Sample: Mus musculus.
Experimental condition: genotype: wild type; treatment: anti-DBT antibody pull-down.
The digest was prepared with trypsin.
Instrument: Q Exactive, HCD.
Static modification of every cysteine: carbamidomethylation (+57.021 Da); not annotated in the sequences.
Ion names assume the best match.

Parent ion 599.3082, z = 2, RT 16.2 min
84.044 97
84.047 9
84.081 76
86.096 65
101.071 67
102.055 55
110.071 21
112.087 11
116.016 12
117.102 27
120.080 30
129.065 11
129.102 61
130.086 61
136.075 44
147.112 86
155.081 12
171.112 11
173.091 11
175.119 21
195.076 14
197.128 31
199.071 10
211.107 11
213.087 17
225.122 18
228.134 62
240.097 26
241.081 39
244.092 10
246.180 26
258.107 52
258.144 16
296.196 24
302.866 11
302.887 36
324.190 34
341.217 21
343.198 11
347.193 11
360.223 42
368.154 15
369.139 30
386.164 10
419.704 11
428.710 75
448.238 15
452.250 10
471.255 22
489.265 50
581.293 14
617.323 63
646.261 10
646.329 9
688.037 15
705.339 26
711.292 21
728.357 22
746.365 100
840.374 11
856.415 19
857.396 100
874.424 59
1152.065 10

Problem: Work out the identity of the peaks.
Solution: 84.044 a1; 84.081 immonium K-NH3; 86.096 immonium L/I; 101.071 immonium Q; 102.055 immonium E; 129.102 y1-H2O; 130.086 y1-NH3; 147.112 y1; 197.128 a2; 225.122 b2; 228.134 internal-VQ; 240.097 internal-QE-H2O; 244.092 internal-EN; 246.180 y2; 258.107 internal-QE; 296.196 a3; 324.190 b3; 341.217 internal-LVQ; 343.198 y3-NH3; 360.223 y3; 368.154 internal-QEQ-H2O; 386.164 internal-QEQ; 428.710 y7-H2O²⁺; 452.250 b4; 471.255 y4-H2O; 489.265 y4; 581.293 b5; 617.323 y5; 728.357 y6-H2O; 746.365 y6; 856.415 y7-H2O; 857.396 y7-NH3; 874.424 y7

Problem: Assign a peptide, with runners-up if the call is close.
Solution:
- (pyro)-QLVQEQENVK 99%

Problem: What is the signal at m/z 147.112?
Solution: For m/z 147.112, the assignment is y1: the last residue (K), charge 1+.